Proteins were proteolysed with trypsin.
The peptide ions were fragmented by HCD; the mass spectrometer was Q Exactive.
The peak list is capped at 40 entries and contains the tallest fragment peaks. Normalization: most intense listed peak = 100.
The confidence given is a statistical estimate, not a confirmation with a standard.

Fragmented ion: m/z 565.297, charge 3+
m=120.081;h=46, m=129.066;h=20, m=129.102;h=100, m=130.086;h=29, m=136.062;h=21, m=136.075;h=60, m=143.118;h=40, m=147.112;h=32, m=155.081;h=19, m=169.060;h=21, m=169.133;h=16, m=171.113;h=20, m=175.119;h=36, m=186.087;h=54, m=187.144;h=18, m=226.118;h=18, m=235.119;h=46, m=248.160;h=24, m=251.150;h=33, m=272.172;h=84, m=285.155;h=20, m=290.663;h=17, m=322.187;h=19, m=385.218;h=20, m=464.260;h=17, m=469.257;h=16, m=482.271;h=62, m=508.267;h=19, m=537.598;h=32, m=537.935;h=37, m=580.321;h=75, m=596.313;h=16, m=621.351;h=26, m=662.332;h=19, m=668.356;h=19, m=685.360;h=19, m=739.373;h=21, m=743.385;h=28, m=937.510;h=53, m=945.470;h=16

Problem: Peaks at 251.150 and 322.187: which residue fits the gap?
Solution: It works out to 71.037, which fits alanine (A) (residue mass 71.037).

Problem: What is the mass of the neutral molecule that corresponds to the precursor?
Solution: Taking the proton mass 1.00728 off the m/z and then multiplying by 3 gives 1692.869 Da.

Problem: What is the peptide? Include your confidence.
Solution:
#1 LHAWLQTTYPQAHK (confident)

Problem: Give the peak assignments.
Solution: y1-H2O at 129.102, y1-NH3 at 130.086, imm(Y) at 136.075, y1 at 147.112, b2 at 251.150, y5++ at 290.663, b3 at 322.187, b4 at 508.267, y5 at 580.321, b5 at 621.351, y6 at 743.385, y8 at 945.470

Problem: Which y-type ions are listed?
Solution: y1, y5, y6 and y8.

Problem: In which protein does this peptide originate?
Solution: Carboxypeptidase S (CCNA_00773, A0A0H3C6J6), residues 82 to 95.

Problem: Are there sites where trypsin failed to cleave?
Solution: Missed cleavages: none.